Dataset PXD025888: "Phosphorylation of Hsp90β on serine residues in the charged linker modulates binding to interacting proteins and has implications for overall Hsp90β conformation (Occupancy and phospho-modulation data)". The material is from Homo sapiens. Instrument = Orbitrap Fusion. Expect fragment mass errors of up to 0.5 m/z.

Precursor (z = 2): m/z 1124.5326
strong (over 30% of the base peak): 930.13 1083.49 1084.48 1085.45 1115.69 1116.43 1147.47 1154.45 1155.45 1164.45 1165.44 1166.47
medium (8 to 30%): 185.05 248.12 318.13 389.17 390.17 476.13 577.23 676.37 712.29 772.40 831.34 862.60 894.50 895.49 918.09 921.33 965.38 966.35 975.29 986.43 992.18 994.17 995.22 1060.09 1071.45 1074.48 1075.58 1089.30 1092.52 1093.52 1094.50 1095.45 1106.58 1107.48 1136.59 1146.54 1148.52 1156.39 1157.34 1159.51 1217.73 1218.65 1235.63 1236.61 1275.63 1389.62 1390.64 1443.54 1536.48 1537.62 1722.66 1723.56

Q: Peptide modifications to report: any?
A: Yes. Present: a heavy SILAC label on K4, a heavy SILAC label on K10 and a heavy SILAC label on K19.

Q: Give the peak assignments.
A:
| m/z | ion |
|---|---|
| 318.13 | y(2) +YK[+8.0142] |
| 389.17 | y(3) +A |
| 476.13 | y(4) +S |
| 577.23 | y(5) +T |
| 676.37 | y(6) +V |
| 894.50 | y(8) +AF |
| 1159.51 | y(10) +K[+8.0142]E |
| 1389.62 | y(12) +DD |
| 1536.48 | y(13) +F |
| 1722.66 | y(15) +GE |
| 930.13 | y(16)²⁺ +K[+8.0142] |
| 1060.09 | y(18)²⁺ +ME |
| 712.29 | b(6) |
| 1089.30 | b(9) +FDD |
| 1071.45 | b(9)-H2O |
| 831.34 | a(7) |
| 1115.69 | precursor-H2O²⁺ |
| 1116.43 | precursor-NH3²⁺ |
| 1390.64 | y(12) M+1 |
| 1537.62 | y(13) M+1 |

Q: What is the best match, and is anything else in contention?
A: EMEK[+8.0142]GEFDDK[+8.0142]EAFVTSAYK[+8.0142] (confidence 0.99)

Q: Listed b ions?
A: b6 and b9.

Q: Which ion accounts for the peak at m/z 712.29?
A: Ion b(6) is the peak at m/z 712.29: the first 6 residues (EMEKGE), charge 1+.

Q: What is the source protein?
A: Nuclear speckle splicing regulatory protein 1 (NSRP1, Q9H0G5), residues 131 to 149.

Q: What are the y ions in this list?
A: y2, y3, y4, y5, y6, y8, y10, y12, y13, y15, y16 and y18.